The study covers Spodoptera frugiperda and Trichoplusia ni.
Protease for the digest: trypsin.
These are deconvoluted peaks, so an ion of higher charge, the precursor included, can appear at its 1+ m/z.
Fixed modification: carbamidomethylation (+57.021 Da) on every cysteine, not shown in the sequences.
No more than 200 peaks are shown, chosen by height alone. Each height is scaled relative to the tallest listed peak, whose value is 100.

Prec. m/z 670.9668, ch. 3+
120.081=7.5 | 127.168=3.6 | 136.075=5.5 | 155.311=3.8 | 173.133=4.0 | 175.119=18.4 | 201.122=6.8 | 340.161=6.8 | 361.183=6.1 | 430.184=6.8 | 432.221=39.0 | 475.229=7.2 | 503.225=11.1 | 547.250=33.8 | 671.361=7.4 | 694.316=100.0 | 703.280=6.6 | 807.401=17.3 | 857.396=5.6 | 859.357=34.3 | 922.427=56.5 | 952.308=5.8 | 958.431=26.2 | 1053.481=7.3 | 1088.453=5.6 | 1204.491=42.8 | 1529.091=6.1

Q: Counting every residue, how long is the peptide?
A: Peptide length = 18 residues.

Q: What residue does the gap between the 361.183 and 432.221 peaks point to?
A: Difference 71.038, in line with alanine (A) (residue mass 71.037).

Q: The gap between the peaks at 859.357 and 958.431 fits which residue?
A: Subtraction gives 99.074, which matches the residue mass of valine (V) (99.068).

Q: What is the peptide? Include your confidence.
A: {"TTHYPSGDVMDIFDAADR": "99%"}

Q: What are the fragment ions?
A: 175.119 (y(1)), 361.183 (y(3)), 432.221 (y(4)), 547.250 (y(5)), 694.316 (y(6)), 807.401 (y(7)), 922.427 (y(8)), 340.161 (b(3)), 503.225 (b(4)), 859.357 (b(8)), 430.184 (b(8)++), 958.431 (b(9)), 1204.491 (b(11)), 475.229 (a(4)), 120.081 (imm(F)), 136.075 (imm(Y))